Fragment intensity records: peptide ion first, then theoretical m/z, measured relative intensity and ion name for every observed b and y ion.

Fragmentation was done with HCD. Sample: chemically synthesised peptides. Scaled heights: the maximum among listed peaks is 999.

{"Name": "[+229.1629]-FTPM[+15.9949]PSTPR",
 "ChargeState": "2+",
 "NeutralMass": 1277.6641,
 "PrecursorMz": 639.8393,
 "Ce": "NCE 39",
 "data": [[175.119,315,"y1"],[272.172,515,"y2"],[373.219,168,"y3"],[377.239,999,"b1"],[401.200,32,"y7 2+"],[478.286,946,"b2"],[557.304,315,"y5"],[575.339,21,"b3"],[704.340,11,"y6"],[722.374,158,"b4"],[801.392,63,"y7"],[902.440,32,"y8"],[906.459,11,"b6"]]}

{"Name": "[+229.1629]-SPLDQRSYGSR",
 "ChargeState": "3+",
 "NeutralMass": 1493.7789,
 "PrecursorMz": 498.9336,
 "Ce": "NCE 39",
 "data": [[175.119,70,"y1"],[317.202,140,"b1"],[319.172,50,"y3"],[363.188,10,"y6 2+"],[427.217,999,"y7 2+"],[463.766,10,"b6 2+"],[482.236,30,"y4"],[527.339,30,"b3"],[569.268,60,"y5"],[589.799,20,"y10 2+"],[617.325,10,"b9 2+"],[642.366,190,"b4"],[660.841,10,"b10 2+"]]}

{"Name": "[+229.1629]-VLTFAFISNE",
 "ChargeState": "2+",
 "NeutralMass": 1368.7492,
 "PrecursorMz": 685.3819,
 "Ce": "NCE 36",
 "data": [[148.060,60,"y1"],[262.103,140,"y2"],[329.239,130,"b1"],[349.135,70,"y3"],[442.323,140,"b2"],[543.370,210,"b3"],[690.439,380,"b4"],[761.476,999,"b5"],[908.544,539,"b6"],[1021.628,50,"b7"],[1108.660,10,"b8"]]}

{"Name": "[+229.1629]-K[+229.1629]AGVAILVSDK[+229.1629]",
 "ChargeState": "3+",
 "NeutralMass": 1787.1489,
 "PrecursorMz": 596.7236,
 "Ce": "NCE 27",
 "data": [[294.218,20,"b1 2+"],[329.736,30,"b2 2+"],[339.205,20,"y4 2+"],[358.247,30,"b3 2+"],[376.276,210,"y1"],[395.747,10,"y5 2+"],[407.781,160,"b4 2+"],[443.300,340,"b5 2+"],[491.303,130,"y2"],[499.842,829,"b6 2+"],[556.384,999,"b7 2+"],[578.335,370,"y3"],[605.918,490,"b8 2+"],[649.434,100,"b9 2+"],[677.403,240,"y4"],[706.948,100,"b10 2+"],[790.487,100,"y5"],[885.592,10,"b5"],[903.571,30,"y6"],[974.608,20,"y7"],[998.676,20,"b6"]]}

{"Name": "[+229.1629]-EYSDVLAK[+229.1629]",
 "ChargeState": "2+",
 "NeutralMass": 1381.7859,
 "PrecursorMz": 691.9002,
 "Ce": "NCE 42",
 "data": [[359.213,460,"b1"],[376.276,400,"y1"],[447.313,370,"y2"],[522.276,150,"b2"],[560.397,230,"y3"],[609.308,110,"b3"],[659.465,240,"y4"],[724.335,999,"b4"],[774.492,40,"y5"],[823.404,390,"b5"],[861.524,120,"y6"],[936.488,230,"b6"],[1007.525,100,"b7"],[1024.588,80,"y7"]]}